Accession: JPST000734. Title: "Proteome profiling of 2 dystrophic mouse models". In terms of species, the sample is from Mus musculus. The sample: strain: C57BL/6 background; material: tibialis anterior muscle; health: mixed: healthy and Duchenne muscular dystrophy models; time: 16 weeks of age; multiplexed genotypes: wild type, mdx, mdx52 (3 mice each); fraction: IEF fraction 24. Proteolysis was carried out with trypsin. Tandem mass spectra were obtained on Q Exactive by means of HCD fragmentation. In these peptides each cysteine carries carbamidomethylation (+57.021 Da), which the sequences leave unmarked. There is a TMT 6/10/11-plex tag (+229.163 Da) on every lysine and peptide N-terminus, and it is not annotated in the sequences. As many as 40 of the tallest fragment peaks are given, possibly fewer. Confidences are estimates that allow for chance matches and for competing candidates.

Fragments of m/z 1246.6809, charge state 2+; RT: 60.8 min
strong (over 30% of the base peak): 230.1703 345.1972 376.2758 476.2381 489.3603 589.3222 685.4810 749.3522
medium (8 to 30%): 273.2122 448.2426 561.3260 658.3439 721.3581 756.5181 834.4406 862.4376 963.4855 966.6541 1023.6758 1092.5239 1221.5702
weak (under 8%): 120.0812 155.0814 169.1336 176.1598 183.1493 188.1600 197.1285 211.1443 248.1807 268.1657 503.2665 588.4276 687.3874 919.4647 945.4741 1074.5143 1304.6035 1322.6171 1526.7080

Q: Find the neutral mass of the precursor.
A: Using (m/z − 1.00728) × 2, the mass is 2491.347 Da.

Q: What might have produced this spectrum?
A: DMLCITEETFGPLAPVIK
Confidence in the match: 99%

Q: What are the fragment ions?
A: 376.2758 [y1] | 489.3603 [y2] | 588.4276 [y3] | 685.4810 [y4] | 756.5181 [y5] | 966.6541 [y7] | 1023.6758 [y8] | 345.1972 [b1] | 476.2381 [b2] | 589.3222 [b3] | 749.3522 [b4] | 862.4376 [b5] | 963.4855 [b6] | 1092.5239 [b7] | 1221.5702 [b8] | 1322.6171 [b9] | 1526.7080 [b11] | 945.4741 [b6-18] | 1074.5143 [b7-18] | 1304.6035 [b9-18] | 448.2426 [a2] | 561.3260 [a3] | 721.3581 [a4] | 834.4406 [a5] | 155.0814 [GP internal] | 169.1336 [PV-28 internal] | 183.1493 [PL-28 internal] | 197.1285 [PV internal] | 211.1443 [PL internal] | 268.1657 [GPL internal] | 120.0812 [Imm-F] | 230.1703 [intact tag]

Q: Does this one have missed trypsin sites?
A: No, none.

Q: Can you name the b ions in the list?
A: b1, b2, b3, b4, b5, b6, b7, b8, b9 and b11.

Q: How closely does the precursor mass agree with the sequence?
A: Referenced to the computed m/z of 1246.6809, the error is 0.0 ppm.

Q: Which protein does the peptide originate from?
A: Succinate-semialdehyde dehydrogenase, mitochondrial (Aldh5a1, Q8BWF0), residues 419 to 436.